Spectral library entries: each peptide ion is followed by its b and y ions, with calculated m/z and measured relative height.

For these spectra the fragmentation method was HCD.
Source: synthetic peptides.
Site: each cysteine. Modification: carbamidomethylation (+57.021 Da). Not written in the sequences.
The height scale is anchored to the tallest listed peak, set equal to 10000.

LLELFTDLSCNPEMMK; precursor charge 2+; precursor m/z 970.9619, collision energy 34
147.113=2166 [y1]
227.175=9854 [b2]
278.153=1886 [y2]
356.218=10000 [b3]
409.194=1932 [y3]
469.302=1470 [b4]
635.289=9097 [y5]
749.332=1932 [y6]
832.445=756 [b7]
909.363=2659 [y7]
996.395=5913 [y8]
1109.479=2854 [y9]
1224.506=3269 [y10]
1325.553=6128 [y11]
1472.622=4072 [y12]
1714.749=726 [y14]

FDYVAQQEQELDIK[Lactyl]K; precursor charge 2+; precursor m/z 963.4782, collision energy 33
147.113=2367 [y1]
263.103=10000 [b2]
347.229=9360 [y2]
426.166=8657 [b3]
460.313=2810 [y3]
525.234=1102 [b4]
575.340=3872 [y4]
596.271=944 [b5]
688.424=2961 [y5]
817.467=1661 [y6]
945.525=966 [y7]
1074.568=2426 [y8]
1202.626=1302 [y9]
1330.685=1372 [y10]
1401.722=3516 [y11]

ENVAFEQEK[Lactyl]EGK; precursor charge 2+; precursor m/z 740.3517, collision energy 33
147.113=784 [y1]
204.134=1976 [y2]
244.093=10000 [b2]
333.177=1586 [y3]
343.161=3662 [b3]
414.198=920 [b4]
533.293=3391 [y4]
533.756=176 [y8(2+)]
561.267=256 [b5]
662.336=2532 [y5]
790.394=2712 [y6]
818.368=119 [b7]
919.437=5625 [y7]
1066.505=9194 [y8]
1137.542=8647 [y9]
1147.527=157 [b9]
1236.611=1716 [y10]

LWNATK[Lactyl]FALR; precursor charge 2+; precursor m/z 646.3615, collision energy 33
175.119=1608 [y1]
288.203=1360 [y2]
300.171=2036 [b2]
359.240=573 [y3]
414.214=623 [b3]
485.251=143 [b4]
506.309=1293 [y4]
586.298=77 [b5]
706.425=1572 [y5]
807.472=3049 [y6]
878.509=3015 [y7]
992.552=10000 [y8]
1004.520=199 [b8]
1178.632=562 [y9]

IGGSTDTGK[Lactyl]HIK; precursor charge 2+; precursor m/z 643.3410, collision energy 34
147.113=1738 [y1]
171.113=3088 [b2]
228.134=1831 [b3]
260.197=1345 [y2]
315.166=527 [b4]
378.224=568 [y6(2+)]
397.256=3462 [y3]
416.214=106 [b5]
435.738=424 [y7(2+)]
486.261=1410 [y8(2+)]
513.746=99 [b10(2+)]
529.777=1443 [y9(2+)]
531.241=262 [b6]
558.288=1808 [y10(2+)]
586.799=4958 [y11(2+)]
597.372=874 [y4]
632.289=81 [b7]
654.393=3447 [y5]
755.441=5967 [y6]
870.468=5713 [y7]
889.426=234 [b9]
971.516=4863 [y8]
1026.485=2455 [b10]
1058.548=1654 [y9]
1115.569=3379 [y10]
1139.569=413 [b11]
1172.591=10000 [y11]